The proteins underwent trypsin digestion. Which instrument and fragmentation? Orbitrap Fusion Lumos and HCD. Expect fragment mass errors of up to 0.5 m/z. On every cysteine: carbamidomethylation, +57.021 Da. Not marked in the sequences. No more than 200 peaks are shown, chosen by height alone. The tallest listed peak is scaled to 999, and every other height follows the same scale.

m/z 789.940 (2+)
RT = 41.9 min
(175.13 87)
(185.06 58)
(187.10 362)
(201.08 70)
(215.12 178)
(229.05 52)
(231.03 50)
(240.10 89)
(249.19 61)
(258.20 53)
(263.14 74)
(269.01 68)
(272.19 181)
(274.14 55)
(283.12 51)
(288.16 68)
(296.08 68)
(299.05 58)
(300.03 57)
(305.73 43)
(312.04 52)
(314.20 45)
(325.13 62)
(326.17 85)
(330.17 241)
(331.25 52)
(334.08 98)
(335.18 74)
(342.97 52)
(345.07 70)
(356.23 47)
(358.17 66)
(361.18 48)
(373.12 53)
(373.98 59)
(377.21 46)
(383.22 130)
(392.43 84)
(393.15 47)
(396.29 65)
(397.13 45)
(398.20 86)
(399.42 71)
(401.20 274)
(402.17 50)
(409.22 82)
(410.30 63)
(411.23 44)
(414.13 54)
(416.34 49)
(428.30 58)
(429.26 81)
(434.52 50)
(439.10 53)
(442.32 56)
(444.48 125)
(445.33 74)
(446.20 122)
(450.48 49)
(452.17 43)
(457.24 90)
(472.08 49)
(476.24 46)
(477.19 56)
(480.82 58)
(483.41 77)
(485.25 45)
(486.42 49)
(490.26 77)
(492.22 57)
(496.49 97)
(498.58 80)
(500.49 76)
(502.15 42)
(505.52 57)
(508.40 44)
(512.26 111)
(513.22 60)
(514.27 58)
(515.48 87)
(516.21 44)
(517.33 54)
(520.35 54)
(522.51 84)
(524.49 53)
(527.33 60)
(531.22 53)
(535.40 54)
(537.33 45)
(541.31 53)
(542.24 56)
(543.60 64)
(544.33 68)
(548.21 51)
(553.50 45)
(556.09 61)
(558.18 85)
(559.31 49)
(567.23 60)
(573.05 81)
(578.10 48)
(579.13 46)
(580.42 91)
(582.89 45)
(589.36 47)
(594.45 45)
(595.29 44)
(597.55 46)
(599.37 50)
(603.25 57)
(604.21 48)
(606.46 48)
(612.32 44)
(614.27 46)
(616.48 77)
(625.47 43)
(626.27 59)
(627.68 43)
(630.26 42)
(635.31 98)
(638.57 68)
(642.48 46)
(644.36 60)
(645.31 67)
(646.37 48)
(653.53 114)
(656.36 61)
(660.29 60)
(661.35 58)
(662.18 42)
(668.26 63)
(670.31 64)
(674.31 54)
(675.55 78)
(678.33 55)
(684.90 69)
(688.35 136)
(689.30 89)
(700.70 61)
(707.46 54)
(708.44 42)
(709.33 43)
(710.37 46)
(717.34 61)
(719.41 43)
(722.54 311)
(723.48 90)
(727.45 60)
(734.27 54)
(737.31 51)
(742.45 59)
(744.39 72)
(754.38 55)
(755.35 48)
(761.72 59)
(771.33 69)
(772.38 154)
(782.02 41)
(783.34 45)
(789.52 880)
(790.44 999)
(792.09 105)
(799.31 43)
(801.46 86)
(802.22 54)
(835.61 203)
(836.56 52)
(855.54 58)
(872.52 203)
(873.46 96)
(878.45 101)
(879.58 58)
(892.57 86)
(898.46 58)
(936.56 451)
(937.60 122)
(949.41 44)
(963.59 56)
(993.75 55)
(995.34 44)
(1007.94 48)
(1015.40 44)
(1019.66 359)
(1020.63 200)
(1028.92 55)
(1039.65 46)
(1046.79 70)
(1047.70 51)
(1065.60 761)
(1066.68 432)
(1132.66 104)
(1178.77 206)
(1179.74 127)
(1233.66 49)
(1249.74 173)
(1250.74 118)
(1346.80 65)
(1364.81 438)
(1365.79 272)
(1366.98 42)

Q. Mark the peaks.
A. 175.13: y1 +R; 409.22: y3 +YA; 635.31: y5 +IL; 722.54: y6 +S; 835.61: y7 +I; 936.56: y8 +T; 1065.60: y9 +E; 1178.77: y10 +I; 1249.74: y11 +A; 1364.81: y12 +D; 215.12: b2 +TI; 330.17: b3 +D; 401.20: b4 +A; 744.39: b7 +IET; 383.22: b4-H2O; 1039.65: b10-H2O; 187.10: a2; 402.17: b4 isotope; 723.48: y6 isotope; 836.56: y7 isotope; 937.60: y8 isotope; 1066.68: y9 isotope; 1179.74: y10 isotope; 1250.74: y11 isotope; 1365.79: y12 isotope

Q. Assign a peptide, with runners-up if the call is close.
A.
- TIDAIETISILYAR (confidence 99%)

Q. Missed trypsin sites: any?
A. None.

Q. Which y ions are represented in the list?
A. y1, y3, y5, y6, y7, y8, y9, y10, y11 and y12.

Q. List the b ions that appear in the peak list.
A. b2, b3, b4 and b7.

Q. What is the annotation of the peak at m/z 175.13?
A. It is y1 at m/z 175.13: the last residue (R), charge 1+.